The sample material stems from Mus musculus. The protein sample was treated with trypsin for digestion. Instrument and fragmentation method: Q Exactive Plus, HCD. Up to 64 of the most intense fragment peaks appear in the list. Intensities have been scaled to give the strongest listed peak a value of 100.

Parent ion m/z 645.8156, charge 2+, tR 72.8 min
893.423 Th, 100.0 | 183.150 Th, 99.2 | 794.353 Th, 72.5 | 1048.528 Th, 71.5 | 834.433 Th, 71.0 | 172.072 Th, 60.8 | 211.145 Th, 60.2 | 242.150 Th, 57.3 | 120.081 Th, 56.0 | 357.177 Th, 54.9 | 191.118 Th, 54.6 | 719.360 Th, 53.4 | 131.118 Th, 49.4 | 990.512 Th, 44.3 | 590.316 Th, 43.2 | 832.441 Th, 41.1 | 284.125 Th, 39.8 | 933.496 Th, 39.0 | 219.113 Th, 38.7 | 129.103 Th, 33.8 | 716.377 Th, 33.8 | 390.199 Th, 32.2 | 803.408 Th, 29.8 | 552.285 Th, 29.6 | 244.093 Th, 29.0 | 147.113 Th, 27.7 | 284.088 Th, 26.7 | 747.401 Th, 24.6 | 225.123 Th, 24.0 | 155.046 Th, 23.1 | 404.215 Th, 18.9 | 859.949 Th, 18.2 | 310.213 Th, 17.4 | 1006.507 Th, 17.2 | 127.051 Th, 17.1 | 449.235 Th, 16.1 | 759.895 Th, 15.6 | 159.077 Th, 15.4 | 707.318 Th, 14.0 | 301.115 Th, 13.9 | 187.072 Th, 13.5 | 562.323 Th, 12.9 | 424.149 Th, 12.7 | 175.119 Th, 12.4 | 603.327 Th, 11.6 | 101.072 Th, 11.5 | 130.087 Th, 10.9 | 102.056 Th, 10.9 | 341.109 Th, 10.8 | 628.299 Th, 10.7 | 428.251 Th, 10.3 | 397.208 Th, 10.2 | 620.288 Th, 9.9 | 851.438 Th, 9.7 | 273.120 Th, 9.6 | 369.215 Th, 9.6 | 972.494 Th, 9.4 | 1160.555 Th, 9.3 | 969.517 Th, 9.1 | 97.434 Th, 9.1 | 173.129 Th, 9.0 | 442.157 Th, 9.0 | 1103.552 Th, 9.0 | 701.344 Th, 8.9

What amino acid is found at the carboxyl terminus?
K (lysine).

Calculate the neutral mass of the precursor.
Computed: 1289.617 Da. Method: (m/z − 1.00728) × 2.

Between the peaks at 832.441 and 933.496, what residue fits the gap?
The two peaks differ by 101.055; this matches threonine (T), residue mass 101.048.

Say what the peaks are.
147.113 [y1 +K] | 390.199 [y3 +NE] | 590.316 [y5 +SI] | 719.360 [y6 +E] | 832.441 [y7 +L] | 933.496 [y8 +T] | 990.512 [y9 +G] | 172.072 [b2 +GN] | 301.115 [b3 +E] | 129.103 [y1-H2O] | 130.087 [y1-NH3] | 701.344 [y6-H2O] | 972.494 [y9-H2O] | 155.046 [b2-NH3] | 284.088 [b3-NH3] | 341.109 [b4-NH3] | 442.157 [b5-NH3] | 273.120 [a3] | 357.177 [int(INE)] | 102.056 [imm. E]

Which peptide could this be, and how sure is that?
GNEGTLESINEK - 99%

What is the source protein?
DNA/RNA-binding protein KIN17 (Kin, Q8K339), residues 350 to 361.

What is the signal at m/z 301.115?
That's b3 at m/z 301.115, in other words the first 3 residues (GNE), charge 1+.

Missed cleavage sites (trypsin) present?
Count: 0.

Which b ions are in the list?
b2 and b3.